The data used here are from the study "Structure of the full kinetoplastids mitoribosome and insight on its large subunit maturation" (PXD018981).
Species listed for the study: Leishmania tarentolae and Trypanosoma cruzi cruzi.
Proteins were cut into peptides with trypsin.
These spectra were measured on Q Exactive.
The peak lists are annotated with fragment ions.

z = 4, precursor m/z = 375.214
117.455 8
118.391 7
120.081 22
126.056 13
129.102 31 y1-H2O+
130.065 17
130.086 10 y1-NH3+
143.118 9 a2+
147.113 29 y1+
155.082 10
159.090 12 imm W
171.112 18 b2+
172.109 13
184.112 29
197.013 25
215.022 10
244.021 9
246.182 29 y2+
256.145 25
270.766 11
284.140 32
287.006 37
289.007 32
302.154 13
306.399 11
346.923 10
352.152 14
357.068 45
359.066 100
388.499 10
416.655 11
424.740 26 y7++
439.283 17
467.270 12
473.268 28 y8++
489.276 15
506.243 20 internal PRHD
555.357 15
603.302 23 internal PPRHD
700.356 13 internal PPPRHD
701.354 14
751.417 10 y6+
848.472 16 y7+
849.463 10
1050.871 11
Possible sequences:
#1 VAPWVPPPRHDVK (firm)
PTMs: none; Molecular formula: C71H108N20O16; Share of listed intensity explained: 31%; Observed mass: 1496.827 Da